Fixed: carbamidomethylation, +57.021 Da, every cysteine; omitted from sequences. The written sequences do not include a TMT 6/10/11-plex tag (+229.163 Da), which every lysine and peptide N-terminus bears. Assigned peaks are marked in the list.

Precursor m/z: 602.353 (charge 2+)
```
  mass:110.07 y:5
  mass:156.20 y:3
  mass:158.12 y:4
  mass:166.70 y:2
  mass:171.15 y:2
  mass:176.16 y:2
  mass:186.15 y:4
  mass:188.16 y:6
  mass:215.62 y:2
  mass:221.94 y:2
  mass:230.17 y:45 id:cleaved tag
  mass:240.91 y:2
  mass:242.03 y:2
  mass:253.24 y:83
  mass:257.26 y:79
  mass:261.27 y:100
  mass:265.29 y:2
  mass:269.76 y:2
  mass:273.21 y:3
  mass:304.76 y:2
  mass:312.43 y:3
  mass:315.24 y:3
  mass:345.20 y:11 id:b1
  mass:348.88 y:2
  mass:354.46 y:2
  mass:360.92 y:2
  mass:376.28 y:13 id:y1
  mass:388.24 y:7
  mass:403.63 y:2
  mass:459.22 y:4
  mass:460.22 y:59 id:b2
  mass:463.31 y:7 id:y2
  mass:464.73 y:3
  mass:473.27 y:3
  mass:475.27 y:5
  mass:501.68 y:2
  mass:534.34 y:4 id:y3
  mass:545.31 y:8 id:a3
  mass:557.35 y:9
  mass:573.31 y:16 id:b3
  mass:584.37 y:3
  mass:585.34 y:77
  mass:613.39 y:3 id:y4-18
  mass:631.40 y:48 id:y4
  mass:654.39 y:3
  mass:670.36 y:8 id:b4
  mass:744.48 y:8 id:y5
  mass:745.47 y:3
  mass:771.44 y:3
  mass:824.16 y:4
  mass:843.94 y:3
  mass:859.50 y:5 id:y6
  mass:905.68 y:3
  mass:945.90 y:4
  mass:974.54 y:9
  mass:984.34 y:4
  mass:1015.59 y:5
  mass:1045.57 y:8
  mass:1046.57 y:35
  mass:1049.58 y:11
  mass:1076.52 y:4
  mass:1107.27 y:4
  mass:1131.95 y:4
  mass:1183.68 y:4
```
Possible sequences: {"DDIPASK": "near certain"}
Explained intensity: 30%
Cleavages seen: 6 of 6
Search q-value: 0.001
Source protein: Uncharacterized protein (MGAL_10B092265B, A0A8B6EPN5)
Residues: 398-404
Species: Mytilus galloprovincialis
Measured neutral mass: 1202.691 Da
Stretches of unproven order: none

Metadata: Organism of origin: Mytilus galloprovincialis. Gill proteins extracted in urea/thiourea/CHAPS, pooled (4 gills), acetone-precipitated, reduced, alkylated, trypsin-digested, TMT6plex-labelled, high-pH reversed-phase fractionated (8 fractions); nanoLC-MS/MS on an LTQ Orbitrap Elite. Conditions of this sample: run type: fraction series; material: gills; mixed conditions: control, solvent control (acetone) and TDCPP 10 µg/L at 7 and 28 days; extract: high pH reversed-phase peptide fraction; fraction: fraction 2. Proteins were subjected to digestion with trypsin. The instrument used was LTQ Orbitrap Elite.